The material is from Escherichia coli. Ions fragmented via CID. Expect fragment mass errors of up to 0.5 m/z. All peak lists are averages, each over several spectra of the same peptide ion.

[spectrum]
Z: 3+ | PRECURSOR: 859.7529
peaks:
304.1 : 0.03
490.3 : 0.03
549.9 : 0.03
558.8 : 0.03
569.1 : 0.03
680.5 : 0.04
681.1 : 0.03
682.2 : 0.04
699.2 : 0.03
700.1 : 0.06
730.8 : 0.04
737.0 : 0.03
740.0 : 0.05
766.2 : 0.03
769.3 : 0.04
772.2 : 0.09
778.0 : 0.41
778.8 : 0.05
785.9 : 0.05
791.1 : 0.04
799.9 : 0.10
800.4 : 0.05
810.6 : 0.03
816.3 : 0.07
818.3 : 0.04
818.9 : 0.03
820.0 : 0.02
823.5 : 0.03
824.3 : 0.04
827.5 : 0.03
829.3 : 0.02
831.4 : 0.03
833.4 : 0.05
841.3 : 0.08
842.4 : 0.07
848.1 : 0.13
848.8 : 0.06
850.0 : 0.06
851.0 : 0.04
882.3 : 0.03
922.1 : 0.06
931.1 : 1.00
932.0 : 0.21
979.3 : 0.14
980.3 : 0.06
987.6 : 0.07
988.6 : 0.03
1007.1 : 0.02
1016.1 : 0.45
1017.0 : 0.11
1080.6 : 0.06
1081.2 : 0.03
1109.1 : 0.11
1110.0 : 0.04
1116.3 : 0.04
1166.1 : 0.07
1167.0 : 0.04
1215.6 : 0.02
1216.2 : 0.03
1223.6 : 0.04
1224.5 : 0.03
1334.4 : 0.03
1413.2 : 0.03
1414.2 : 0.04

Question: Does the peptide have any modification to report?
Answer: No, none to report.

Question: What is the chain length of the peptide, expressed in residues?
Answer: Number of residues: 23.

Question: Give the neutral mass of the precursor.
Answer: 2576.237 Da, i.e. (m/z − 1.00728) × 3.

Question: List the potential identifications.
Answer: MDNGEGLPQYIKDHPIYYAGPAK
Chance of being right: 0.99
Alternatives: none in contention

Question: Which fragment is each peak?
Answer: 680.5 y12(2+); 737.0 y13(2+); 769.3 y7; 772.2 y21-17(3+) or y21-18(3+); 778.0 y21(3+); 799.9 b14(2+); 848.1 b15(2+); 931.1 y16(2+); 979.3 y9 or y17-17(2+); 987.6 y17(2+); 1016.1 y18(2+); 1080.6 y19(2+); 1109.1 y20(2+); 1166.1 y21(2+); 1216.2 b22(2+); 1223.6 y22(2+)

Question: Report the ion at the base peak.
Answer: Peak at m/z 931.1, assigned y16(2+): the last 16 residues (PQYIKDHPIYYAGPAK), charge 2+.

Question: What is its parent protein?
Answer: Fumarate hydratase class I, aerobic (fumA, P0AC33), residues 404 to 426.

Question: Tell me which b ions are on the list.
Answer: b14, b15 and b22.